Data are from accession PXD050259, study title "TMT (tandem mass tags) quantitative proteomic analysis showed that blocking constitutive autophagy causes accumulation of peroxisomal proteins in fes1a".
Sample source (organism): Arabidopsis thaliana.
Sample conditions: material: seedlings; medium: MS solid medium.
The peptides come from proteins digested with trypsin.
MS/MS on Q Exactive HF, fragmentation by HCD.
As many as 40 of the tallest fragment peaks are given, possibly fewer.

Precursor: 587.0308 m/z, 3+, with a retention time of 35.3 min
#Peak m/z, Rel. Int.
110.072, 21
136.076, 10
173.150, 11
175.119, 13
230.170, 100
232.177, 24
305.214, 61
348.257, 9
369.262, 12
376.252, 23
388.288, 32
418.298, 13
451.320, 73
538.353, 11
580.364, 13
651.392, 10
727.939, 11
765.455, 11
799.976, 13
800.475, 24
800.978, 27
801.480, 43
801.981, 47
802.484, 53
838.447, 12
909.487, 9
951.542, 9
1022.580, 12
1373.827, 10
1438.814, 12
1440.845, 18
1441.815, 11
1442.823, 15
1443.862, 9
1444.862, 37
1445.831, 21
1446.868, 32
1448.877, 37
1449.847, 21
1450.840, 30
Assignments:
305.21 tag ion
418.30 b1
451.32 y1
580.36 y2
909.49 y5
Call: (tmtpro)-IK(tmtpro)EAEEK(tmtpro)
Match confidence: long shot
Could also be: (tmtpro)-K(tmtpro)LAEEEK(tmtpro) - long shot; (tmtpro)-K(tmtpro)IEEAEK(tmtpro) - long shot; (tmtpro)-K(tmtpro)ALEEEK(tmtpro) - long shot
More than one sequence is compatible with the scan.
Observed mass: 1758.071 Da